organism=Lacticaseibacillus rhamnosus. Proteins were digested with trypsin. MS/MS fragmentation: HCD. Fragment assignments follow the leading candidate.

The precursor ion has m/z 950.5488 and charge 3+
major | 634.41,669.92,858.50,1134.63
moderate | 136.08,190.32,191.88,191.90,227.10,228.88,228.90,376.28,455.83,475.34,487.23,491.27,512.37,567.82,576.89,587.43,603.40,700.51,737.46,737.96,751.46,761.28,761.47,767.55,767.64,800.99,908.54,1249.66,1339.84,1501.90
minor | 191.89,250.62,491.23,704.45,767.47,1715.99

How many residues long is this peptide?
20 residues long.

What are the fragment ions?
- y1 +K[TMT6plex], 376.28
- y2 +V, 475.34
- y4 +GA, 603.40
- y5 +T, 704.45
- y6 +G, 761.47
- y7 +F, 908.54
- y9 +PE, 1134.63
- y9(2+), 567.82
- y10 +D, 1249.66
- b1 +[TMT6plex]-K[TMT6plex], 587.43
- b2 +I, 700.51
- b4(2+) +PI, 455.83
- b5(2+) +I, 512.37
- b6(2+) +E, 576.89
- b7(2+) +D, 634.41
- b8(2+) +A, 669.92
- b9 +Y, 1501.90
- b9(2+), 751.46
- b10(2+) +V, 800.99
- b11 +D, 1715.99
- b11(2+), 858.50
- internal-PE, 227.10
- Y immonium, 136.08

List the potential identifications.
[TMT6plex]-K[TMT6plex]IPIIEDAYVDPEFGTGAVK[TMT6plex]
Certainty: near certain, 99%

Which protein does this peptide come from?
Valine--tRNA ligase (valS, A0AB74ICL7), residues 256 to 275.

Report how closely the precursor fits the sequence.
Theoretical m/z = 950.5471, thus error = +1.8 ppm.